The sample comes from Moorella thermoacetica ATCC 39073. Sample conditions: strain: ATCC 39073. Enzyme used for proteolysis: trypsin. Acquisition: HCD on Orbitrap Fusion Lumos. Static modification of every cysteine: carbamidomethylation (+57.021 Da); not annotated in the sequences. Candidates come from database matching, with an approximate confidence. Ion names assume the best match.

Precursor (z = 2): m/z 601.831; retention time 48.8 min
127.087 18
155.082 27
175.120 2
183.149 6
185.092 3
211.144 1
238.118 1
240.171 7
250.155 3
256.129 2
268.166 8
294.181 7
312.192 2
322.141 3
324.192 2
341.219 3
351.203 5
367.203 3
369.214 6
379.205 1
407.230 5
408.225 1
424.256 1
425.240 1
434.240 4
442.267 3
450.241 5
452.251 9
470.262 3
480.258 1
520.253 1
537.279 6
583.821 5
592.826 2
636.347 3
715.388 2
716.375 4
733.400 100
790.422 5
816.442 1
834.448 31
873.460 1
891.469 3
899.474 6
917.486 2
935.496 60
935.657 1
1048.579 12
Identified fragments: a2 (127.09), b2 (155.08), y1 (175.12), PI-CO internal (183.15), PI internal (211.14), a3 (240.17), b3-H2O (250.16), b3 (268.17), PIT-H2O internal (294.18), PIT internal (312.19), a4 (341.22), b4-H2O (351.20), y7²⁺ (367.20), b4 (369.21), y3 (379.21), a5 (442.27), b5-H2O (452.25), b5 (470.26), y4 (480.26), y5-NH3 (520.25), y5 (537.28), prec-H2O²⁺ (592.83), y6 (636.35), y7-H2O (715.39), y7-NH3 (716.38), y7 (733.40), y8-H2O (816.44), y8 (834.45), y9-H2O (917.49), y9 (935.50), y10 (1048.58)
Proposed sequence: GPITTPVGTGFR
P(correct): 0.99
Also possible: nothing close
Modifications: none; Calculated monoisotopic mass: 1201.6455 Da; Share of listed intensity explained: 87%; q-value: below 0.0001; Observed mass: 1201.647 Da; Order not shown by the fragments: G1-P2, G10-F11